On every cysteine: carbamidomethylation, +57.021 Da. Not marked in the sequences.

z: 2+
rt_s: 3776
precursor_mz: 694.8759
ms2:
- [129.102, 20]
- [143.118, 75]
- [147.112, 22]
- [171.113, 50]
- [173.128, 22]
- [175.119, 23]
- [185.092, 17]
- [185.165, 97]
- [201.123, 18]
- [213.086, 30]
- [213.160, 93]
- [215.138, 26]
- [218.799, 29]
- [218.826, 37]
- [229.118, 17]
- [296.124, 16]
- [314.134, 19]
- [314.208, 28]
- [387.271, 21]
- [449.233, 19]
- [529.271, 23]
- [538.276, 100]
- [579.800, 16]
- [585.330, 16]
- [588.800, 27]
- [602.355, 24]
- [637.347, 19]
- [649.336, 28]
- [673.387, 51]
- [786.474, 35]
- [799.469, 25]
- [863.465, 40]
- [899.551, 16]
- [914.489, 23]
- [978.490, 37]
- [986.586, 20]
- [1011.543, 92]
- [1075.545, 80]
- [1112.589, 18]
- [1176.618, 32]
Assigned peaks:
- y(1)+, 175.119
- y(3)+, 387.271
- y(5)+, 649.336
- y(7)+, 863.465
- y(8)+, 978.490
- y(9)+, 1075.545
- y(9)++, 538.276
- y(10)++, 588.800
- b(2)+, 213.160
- b(3)+, 314.208
- y(7)-CH4SO+, 799.469
- y(8)-CH4SO+, 914.489
- y(9)-CH4SO+, 1011.543
- y(9)-H2O++, 529.271
- y(10)-CH4SO+, 1112.589
- y(10)-H2O++, 579.800
- a(2)+, 185.165
- int. PD-CO, 185.092
- int. DL-CO, 201.123
- int. PD, 213.086
- int. LT, 215.138
- int. DL, 229.118
- int. TPD-H2O, 296.124
- int. TPD, 314.134
Possible identities: {"VLTPDTLM(ox)DLVR": "99%"}
Error: -0.6 ppm
Matched intensity: 65%
Bond coverage: 7 of 11
Protein: Amino acid transporter (Eaat1, A0A6H2EJK0)
Residues: 139-150
Taxon: Drosophila melanogaster
Order taken from the database: V1-L2, T6-L7, M8-D9, L10-V11
Likely also present: AVETSLLAAAELAK, charge 2, m/z 693.89; its peaks: y(1)+ 147.112, b(2)+ 171.113, y(6)+ 602.355, y(7)+ 673.387, y(8)+ 786.474, y(9)+ 899.551, y(10)+ 986.586

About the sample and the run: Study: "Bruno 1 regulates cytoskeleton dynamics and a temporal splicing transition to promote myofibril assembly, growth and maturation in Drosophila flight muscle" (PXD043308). Taxonomy: Drosophila melanogaster. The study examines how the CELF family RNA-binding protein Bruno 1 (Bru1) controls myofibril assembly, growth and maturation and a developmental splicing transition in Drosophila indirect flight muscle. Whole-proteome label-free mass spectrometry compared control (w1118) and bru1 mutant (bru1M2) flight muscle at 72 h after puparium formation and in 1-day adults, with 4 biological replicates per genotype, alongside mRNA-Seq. Sample conditions: material: flight muscle. Proteins were proteolysed with trypsin. The spectra come from Q Exactive HF, and fragmentation was by HCD.